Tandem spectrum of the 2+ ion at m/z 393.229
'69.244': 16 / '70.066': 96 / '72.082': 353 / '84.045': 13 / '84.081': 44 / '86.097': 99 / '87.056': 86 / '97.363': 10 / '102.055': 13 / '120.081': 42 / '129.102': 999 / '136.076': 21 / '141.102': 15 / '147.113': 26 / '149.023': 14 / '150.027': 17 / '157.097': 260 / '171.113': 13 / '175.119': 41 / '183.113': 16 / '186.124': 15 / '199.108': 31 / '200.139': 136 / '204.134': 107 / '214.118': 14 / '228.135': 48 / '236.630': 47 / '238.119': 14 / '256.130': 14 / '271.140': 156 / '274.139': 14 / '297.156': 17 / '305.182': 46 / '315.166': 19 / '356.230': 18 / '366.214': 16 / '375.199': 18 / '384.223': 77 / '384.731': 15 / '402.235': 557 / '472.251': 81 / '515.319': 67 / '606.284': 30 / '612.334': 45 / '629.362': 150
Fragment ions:
147.113	y1
204.134	y2
305.182	y3
402.235	y4
515.319	y5
629.362	y6
157.097	b2
271.140	b3
384.223	b4
186.124	y2-H2O
612.334	y6-NH3
366.214	b4-H2O
129.102	a2
356.230	a4
171.113	PT-CO internal
199.108	PT internal
200.139	NI-CO internal
214.118	VN internal
228.135	NI internal
238.119	PTG-H2O internal
256.130	PTG internal
70.066	imm. P
72.082	imm. V
84.081	imm. K-NH3
86.097	imm. L/I
87.056	imm. N
Candidate: GVNIPTGK
Assignment confidence: almost certain, 99%
Elemental formula: C34H60N10O11
Theoretical neutral mass: 784.4443 Da
Share of listed intensity explained: 88%
Bonds covered: 6 of 7
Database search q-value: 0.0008
Protein: Small ribosomal subunit protein uS13 (rpsM, A1B050)
Residues: 6-13
Taxon: Paracoccus denitrificans
Neutral mass: 784.443 Da

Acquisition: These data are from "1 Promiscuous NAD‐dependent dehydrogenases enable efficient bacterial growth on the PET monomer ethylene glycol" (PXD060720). Organism(s): Paracoccus denitrificans SD1. Conditions of this sample: material: cells. The digesting enzyme was trypsin. Precursors were fragmented using HCD; instrument: Orbitrap Exploris 480.